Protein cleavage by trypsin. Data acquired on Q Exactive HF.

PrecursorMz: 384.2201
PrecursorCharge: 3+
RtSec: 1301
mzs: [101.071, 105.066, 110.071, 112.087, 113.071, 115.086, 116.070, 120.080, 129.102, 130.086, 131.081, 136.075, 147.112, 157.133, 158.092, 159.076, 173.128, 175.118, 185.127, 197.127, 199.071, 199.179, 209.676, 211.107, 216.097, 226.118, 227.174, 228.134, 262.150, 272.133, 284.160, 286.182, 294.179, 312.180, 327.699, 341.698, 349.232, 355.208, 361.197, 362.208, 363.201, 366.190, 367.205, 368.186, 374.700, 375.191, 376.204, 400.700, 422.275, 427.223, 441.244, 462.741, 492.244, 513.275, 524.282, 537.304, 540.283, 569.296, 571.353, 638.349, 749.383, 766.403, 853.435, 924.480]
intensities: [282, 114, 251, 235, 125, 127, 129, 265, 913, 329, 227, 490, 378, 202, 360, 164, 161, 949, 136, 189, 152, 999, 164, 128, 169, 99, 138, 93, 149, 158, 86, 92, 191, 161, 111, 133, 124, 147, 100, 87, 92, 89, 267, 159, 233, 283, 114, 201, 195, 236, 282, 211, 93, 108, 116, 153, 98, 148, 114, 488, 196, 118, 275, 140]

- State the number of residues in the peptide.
  It contains 10 residues.

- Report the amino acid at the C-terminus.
  Lysine, i.e. K.

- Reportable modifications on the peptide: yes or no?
  The answer is no.

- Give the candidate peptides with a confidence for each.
  LIASQTDKFK
Match probability: 0.99

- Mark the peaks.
  m/z 199.179: a(2)
m/z 129.102: y(1)-H2O
m/z 638.349: y(5)
m/z 147.112: y(1)
m/z 130.086: y(1)-NH3
m/z 375.191: y(6)-NH3++
m/z 101.071: immonium Q
m/z 853.435: y(7)
m/z 120.080: immonium F
m/z 427.223: y(7)++
m/z 374.700: y(6)-H2O++
m/z 462.741: y(8)++
m/z 749.383: y(6)-NH3
m/z 422.275: y(3)
m/z 294.179: y(2)
m/z 537.304: y(4)
m/z 924.480: y(8)
m/z 227.174: b(2)
m/z 766.403: y(6)
m/z 492.244: int(TDKF)

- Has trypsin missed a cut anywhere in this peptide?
  Cleavage was missed after K8, for a total of 1.

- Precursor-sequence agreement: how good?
  Calculation gives m/z 384.2204, hence an error of -0.8 ppm.